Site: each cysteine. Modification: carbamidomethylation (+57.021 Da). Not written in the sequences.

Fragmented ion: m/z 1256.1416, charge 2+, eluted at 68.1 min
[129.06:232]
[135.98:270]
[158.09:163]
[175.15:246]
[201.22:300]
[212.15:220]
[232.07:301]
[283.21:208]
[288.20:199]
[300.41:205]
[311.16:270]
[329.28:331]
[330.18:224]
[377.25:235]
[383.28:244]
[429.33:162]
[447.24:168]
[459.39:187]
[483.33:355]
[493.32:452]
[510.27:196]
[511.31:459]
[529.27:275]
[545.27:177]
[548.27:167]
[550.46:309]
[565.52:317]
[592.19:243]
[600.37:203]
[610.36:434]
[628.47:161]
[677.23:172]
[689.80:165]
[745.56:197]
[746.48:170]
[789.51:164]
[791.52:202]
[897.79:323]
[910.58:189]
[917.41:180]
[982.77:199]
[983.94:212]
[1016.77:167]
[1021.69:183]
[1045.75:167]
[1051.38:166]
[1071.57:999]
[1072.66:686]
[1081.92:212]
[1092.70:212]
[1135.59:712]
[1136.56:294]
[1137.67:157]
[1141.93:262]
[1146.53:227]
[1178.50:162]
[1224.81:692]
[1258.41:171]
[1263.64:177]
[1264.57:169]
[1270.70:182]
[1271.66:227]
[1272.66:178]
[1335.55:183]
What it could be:
  GATVSLVYLSADAKPGATGLESTM(ox)R (prob. 90%)
Molecular formula: C107H179N29O38S; Calculated mass: 2510.2687 Da; Error: -0.0 ppm; Share of listed intensity explained: 31%; Backbone bonds with an ion: 10 of 24; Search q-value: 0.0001; Source protein: 3-oxoacyl-acyl-carrier protein reductase FabG4 (fabG4, I7G1P3); Location: 151-175; Protein's organism: Mycolicibacterium smegmatis; Precursor neutral mass: 2510.269 Da; Stretches of unproven order: G1-A2, T3-V4, S5-L6, L9-A13, P15-A17, T18-E21, S22-M24
Assigned peaks:
* 129.06 = b2
* 135.98 = Imm-Y
* 158.09 = y1-NH3
* 175.15 = y1
* 212.15 = b3-H2O
* 311.16 = b4-H2O
* 329.28 = b4
* 510.27 = y4
* 511.31 = b6-H2O
* 529.27 = b6
* 600.37 = a7
* 610.36 = b7-H2O
* 628.47 = b7
* 791.52 = b8
* 910.58 = y8
* 1135.59 = y11
* 1136.56 = y11 13C
* 1263.64 = y12
* 1264.57 = y12 13C

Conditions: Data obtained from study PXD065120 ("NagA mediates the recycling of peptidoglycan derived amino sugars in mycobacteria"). The sample under study is from Mycolicibacterium smegmatis. Whole-cell proteomics of Mycobacterium smegmatis wild type and a nagA deletion mutant grown in 7H9 medium to mid-exponential phase. The study asks how loss of the GlcNAc-6-P deacetylase NagA changes cell wall related protein abundance. The sample: material: whole cells; medium: Middlebrook 7H9; time: mid-exponential phase (OD600 0.8); genotype: wild type. The protease used was trypsin. Run on Orbitrap Fusion. Fragments were measured at unit resolution, so match them within 0.5 m/z.